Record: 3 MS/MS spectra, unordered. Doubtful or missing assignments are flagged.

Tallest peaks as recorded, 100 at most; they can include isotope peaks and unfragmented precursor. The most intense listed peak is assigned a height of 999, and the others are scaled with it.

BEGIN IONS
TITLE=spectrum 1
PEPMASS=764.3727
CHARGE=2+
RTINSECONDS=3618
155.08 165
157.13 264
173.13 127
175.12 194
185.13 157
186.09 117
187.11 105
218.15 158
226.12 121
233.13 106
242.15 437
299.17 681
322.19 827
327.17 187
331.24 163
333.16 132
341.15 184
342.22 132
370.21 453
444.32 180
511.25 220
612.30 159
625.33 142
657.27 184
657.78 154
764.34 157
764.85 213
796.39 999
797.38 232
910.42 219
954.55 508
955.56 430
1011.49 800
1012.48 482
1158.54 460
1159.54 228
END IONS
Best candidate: AINAFTNP(+15.99)ATNSYK
Est. probability: 0.75
Neutral mass: 1526.731 Da
What each peak is: 157.13 is a2; 185.13 is b2; 186.09 is internal NA; 299.17 is b3; 333.16 is internal NAF; 370.21 is b4; 511.25 is y4; 612.30 is y5; 796.39 is y7; 910.42 is y8; 1011.49 is y9; 1158.54 is y10; 1159.54 is y10 isotope

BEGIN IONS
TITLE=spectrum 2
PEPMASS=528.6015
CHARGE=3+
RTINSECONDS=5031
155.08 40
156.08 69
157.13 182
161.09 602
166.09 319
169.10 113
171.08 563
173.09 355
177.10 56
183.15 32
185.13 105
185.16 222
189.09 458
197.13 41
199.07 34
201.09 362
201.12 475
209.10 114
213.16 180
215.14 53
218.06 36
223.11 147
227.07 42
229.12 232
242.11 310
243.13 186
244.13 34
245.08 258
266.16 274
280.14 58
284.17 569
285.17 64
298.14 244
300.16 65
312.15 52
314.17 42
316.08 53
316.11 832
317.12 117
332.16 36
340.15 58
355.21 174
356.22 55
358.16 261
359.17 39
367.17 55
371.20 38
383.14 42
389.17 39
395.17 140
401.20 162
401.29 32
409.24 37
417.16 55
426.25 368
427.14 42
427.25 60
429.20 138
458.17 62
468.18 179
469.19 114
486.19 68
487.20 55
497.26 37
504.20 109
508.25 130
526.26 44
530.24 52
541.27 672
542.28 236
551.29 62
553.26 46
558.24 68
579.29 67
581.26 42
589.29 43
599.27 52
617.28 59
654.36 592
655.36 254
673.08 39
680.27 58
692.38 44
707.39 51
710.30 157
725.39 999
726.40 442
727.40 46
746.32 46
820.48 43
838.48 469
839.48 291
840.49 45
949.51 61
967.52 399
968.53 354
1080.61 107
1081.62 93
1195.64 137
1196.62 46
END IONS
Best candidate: unidentified
Neutral mass: 1582.783 Da

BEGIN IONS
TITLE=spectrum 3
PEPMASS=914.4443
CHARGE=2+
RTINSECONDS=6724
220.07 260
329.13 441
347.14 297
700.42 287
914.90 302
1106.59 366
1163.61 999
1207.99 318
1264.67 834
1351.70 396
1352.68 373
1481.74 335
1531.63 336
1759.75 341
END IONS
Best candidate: C(+57.02)SVESTGGSVYNLNAIR with an M+1 precursor
Est. probability: 0.90
Modifications: carbamidomethylation on C1 | Neutral mass: 1826.874 Da (M+1 peak) | Stretches of unproven order: C1-V3, G8-Y11, N12-R17
What each peak is: 220.07 is a2; 329.13 is b3-H2O; 347.14 is b3; 700.42 is y6; 1106.59 is y10; 1163.61 is y11; 1264.67 is y12; 1351.70 is y13

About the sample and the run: The protease here was trypsin. Measured on Q Exactive.